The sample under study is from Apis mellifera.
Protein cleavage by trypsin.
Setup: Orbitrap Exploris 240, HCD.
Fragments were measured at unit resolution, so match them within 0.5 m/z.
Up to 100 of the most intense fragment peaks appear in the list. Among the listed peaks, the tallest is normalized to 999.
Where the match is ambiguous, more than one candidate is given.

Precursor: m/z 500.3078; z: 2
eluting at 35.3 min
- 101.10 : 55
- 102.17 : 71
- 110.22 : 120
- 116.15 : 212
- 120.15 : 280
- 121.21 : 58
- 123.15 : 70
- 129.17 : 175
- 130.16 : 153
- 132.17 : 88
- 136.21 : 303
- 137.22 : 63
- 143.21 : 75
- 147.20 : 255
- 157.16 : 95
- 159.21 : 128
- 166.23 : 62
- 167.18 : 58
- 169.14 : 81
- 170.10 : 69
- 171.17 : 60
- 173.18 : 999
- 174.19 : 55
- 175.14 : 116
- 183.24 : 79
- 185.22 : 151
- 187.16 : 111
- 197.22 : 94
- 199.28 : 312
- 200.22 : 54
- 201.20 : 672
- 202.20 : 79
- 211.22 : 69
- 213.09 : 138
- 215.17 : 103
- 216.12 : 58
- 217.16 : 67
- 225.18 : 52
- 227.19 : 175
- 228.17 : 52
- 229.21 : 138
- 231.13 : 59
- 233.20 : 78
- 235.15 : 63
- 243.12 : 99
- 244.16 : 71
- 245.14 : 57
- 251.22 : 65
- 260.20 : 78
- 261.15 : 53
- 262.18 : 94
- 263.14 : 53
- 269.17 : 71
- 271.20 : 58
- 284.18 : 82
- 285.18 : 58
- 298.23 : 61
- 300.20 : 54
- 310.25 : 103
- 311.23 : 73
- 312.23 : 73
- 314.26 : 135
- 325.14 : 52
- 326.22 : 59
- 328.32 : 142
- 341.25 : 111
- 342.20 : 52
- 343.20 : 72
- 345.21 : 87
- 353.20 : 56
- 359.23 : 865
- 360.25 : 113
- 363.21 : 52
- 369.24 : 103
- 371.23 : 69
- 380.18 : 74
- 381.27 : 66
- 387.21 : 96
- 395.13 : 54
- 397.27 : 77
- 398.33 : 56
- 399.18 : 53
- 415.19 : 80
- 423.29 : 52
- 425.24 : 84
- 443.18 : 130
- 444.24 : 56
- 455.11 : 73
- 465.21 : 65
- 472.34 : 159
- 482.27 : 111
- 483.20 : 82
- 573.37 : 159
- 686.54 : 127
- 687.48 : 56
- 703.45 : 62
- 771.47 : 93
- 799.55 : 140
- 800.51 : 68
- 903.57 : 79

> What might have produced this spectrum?
SLLITLPDK
Match probability: 99%

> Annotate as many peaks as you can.
129.17,y1-H2O
147.20,y1
173.18,a2
183.24,b2-H2O
201.20,b2
262.18,y2
314.26,b3
341.25,y3-H2O
359.23,y3
360.25,y3+i
472.34,y4
573.37,y5
686.54,y6
687.48,y6+i
799.55,y7
800.51,y7+i